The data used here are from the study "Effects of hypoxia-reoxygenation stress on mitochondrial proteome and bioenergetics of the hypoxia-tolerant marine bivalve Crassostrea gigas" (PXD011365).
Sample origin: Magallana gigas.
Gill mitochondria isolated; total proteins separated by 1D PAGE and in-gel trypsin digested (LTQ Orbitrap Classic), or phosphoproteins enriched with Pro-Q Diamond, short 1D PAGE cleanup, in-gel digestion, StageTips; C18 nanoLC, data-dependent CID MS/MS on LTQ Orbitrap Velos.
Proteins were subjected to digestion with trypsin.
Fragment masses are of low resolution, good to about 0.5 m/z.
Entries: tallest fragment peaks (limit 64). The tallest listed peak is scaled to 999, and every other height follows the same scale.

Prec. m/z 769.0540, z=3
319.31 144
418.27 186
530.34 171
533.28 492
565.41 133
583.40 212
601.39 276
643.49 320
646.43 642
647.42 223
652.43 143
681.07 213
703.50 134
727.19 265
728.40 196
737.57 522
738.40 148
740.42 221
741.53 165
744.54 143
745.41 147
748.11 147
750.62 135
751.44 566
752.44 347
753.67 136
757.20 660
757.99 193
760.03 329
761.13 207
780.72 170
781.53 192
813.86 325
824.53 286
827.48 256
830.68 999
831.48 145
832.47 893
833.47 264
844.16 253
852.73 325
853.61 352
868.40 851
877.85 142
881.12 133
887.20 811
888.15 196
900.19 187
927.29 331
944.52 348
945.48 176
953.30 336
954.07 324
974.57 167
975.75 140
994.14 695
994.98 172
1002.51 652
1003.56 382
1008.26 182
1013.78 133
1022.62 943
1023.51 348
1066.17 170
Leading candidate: VATESIGSPTC[+57.0215]TVGLWIDVGSR
Assignment confidence: 99%
PTMs: carbamidomethylation on C11
Formula: C99H161N27O34S
Explained intensity: 53%
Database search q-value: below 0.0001
Measured neutral mass: 2304.140 Da
Order not shown by the fragments: V1-E4, S5-I6, G7-S8, P9-V13
Annotated peaks:
319.31 144 y3
418.27 186 y4
530.34 171 ?
533.28 492 y5
565.41 133 ?
583.40 212 b6-H2O
601.39 276 b6
643.49 320 b13-H2O^2+
646.43 642 y6
647.42 223 y6 isotope
652.43 143 b13^2+
681.07 213 b14^2+
703.50 134 ?
727.19 265 ?
728.40 196 ?
737.57 522 b15^2+
738.40 148 ?
740.42 221 ?
741.53 165 ?
744.54 143 ?
745.41 147 b8
748.11 147 ?
750.62 135 ?
751.44 566 ?
752.44 347 ?
753.67 136 ?
757.20 660 ?
757.99 193 ?
760.03 329 ?
761.13 207 ?
780.72 170 ?
781.53 192 ?
813.86 325 ?
824.53 286 y15^2+ or b9-H2O
827.48 256 ?
830.68 999 b16^2+
831.48 145 ?
832.47 893 y7
833.47 264 y7 isotope
844.16 253 ?
852.73 325 y16^2+
853.61 352 ?
868.40 851 ?
877.85 142 ?
881.12 133 ?
887.20 811 b17^2+
888.15 196 ?
900.19 187 ?
927.29 331 ?
944.52 348 b18^2+
945.48 176 ?
953.30 336 y18^2+
954.07 324 ?
974.57 167 ?
975.75 140 ?
994.14 695 b19^2+
994.98 172 ?
1002.51 652 y9
1003.56 382 y9 isotope
1008.26 182 ?
1013.78 133 ?
1022.62 943 b20^2+
1023.51 348 ?
1066.17 170 b21^2+